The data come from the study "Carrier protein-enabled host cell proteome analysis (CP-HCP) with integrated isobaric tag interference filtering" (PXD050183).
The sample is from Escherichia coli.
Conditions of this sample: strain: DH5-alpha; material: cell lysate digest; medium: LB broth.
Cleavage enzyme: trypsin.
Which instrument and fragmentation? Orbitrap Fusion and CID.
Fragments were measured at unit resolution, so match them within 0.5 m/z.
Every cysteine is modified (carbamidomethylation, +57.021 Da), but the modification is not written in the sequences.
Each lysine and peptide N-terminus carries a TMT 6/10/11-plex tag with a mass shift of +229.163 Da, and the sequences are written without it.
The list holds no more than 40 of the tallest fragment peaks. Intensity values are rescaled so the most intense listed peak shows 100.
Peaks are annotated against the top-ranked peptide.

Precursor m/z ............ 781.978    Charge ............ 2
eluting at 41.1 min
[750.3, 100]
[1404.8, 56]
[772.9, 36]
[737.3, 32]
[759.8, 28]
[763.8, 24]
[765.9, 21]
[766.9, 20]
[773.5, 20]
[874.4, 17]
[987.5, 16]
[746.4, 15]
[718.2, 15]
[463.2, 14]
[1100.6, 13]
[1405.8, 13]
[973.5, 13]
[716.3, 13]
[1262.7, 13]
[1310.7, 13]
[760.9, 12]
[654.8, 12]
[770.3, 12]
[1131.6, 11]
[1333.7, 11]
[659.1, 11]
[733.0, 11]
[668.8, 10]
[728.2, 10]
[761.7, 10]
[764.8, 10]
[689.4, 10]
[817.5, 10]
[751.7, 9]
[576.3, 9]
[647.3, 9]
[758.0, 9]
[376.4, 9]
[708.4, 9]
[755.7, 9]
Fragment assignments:
| m/z | ion |
|---|---|
| 772.9 | precursor-H2O++ |
| 874.4 | b7 |
| 987.5 | b8 |
| 746.4 | b6 |
| 463.2 | y2 |
| 1100.6 | b9 |
| 973.5 | y7 |
| 1262.7 | y10 |
| 1131.6 | y9 |
| 689.4 | y4 |
| 817.5 | y5 |
| 576.3 | y3 |
| 647.3 | b5 |
| 376.4 | y1 |
Potential peptides: {"AMGTGVQLLSK": 0.99}
Formula: C63[13C]8H125N15[15N]2O19S; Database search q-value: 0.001; Source protein: Anaerobic glycerol-3-phosphate dehydrogenase subunit C (glpC, P0A997); Location: 188-198; Species: Escherichia coli; Peptide ends: one end was not made by the enzyme; Residues whose order the peaks leave open: G3-T4